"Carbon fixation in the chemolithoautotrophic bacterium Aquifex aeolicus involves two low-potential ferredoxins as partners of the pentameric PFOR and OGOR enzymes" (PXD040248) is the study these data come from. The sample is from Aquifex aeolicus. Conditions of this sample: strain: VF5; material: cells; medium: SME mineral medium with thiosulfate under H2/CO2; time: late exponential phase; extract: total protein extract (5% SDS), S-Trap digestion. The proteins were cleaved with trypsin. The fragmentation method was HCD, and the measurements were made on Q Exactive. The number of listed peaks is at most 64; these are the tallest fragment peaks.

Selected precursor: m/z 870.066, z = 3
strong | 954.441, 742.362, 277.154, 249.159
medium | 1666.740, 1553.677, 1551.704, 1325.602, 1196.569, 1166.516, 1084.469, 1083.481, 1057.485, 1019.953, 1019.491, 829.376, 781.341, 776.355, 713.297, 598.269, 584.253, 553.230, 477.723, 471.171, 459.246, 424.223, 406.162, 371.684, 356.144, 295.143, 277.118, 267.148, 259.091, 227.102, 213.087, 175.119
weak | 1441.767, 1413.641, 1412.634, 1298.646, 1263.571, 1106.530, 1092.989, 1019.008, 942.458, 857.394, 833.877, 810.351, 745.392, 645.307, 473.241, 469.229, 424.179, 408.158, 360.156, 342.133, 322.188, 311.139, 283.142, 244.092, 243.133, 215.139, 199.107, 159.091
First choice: IYFFEEIDPEELEPDPGEHFR, very strong
Cleavages seen: 15 of 20; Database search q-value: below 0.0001; Organism: Aquifex aeolicus; Observed mass: 2607.176 Da; Order taken from the database: I1-Y2, F4-E6, P9-E10, G17-E18
Labelled peaks:
  742.36 y6+
  954.44 y8+
  249.16 a2+
  277.15 b2+
  1551.70 y13+
  371.68 y6++
  1083.48 y9+
  776.36 y13++
  356.14 int PEE
  1196.57 y10+
  267.15 int FF-CO
  598.27 int PEELE
  227.10 int PE
  1084.47 y18-NH3++
  277.12 int FE
  406.16 int FEE
  829.38 b6+
  259.09 int EE
  424.22 b3+
  1666.74 y14+
  459.25 y3+
  295.14 int FF
  553.23 int FFEE
  213.09 int DP
  1057.49 b8+
  477.72 y8++
  471.17 int DPEE
  175.12 y1+
  1325.60 y11+
  1166.52 y19++
  469.23 int PEEL
  199.11 int PE-CO
  311.14 int YF
  243.13 int EI
  1413.64 b11+ 13C
  942.46 b7+
  1092.99 y18++
  283.14 int YF-CO
  215.14 int EI-CO
  1412.63 b11+
  857.39 y7+
  833.88 y14++
  322.19 y2+
  645.31 y5+